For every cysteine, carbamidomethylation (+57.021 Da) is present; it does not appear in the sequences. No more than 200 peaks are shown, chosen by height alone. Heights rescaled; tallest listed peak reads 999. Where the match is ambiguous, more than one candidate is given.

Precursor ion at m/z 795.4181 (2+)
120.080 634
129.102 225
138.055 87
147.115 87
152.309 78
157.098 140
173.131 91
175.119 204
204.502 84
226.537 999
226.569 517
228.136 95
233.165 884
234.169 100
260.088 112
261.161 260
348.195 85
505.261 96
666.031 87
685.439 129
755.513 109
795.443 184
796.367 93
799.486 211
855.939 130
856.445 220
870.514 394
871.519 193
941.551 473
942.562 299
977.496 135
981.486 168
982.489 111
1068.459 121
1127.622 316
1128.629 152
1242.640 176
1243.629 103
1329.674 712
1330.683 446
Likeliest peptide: FISDGEAANGNILLR
Chance of being right: 99%
Close rivals: none close
PTMs: none; Formula: C69H112N20O23; Calculated monoisotopic mass: 1588.8209 Da; Precursor mass error: +0.5 ppm; Source protein: DNA sliding clamp PCNA (FOMPIDRAFT_1168664, S8DW16); Measured neutral mass: 1588.822 Da; Residues whose order the peaks leave open: F1-I2, G5-E6, G10-L14
Identified fragments: y1 +R = 175.12, y6 = 685.44, y7 +N = 799.49, y8 +A = 870.51, y9 +A = 941.55, y11 +GE = 1127.62, y12 +D = 1242.64, y13 +S = 1329.67, b2 +FI = 261.16, b3 +S = 348.20, a2 = 233.17, internal-NI = 228.14, internal-SDG = 260.09, immonium F = 120.08, a2 iso1 = 234.17, y8 iso1 = 871.52, y9 iso1 = 942.56, y11 iso1 = 1128.63, y13 iso1 = 1330.68

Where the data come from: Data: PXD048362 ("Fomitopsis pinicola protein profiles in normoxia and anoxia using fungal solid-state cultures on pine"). The sample analysed here came from Fomitopsis pinicola. Digested with trypsin. The experiment used Orbitrap Exploris 480 as its mass spectrometer.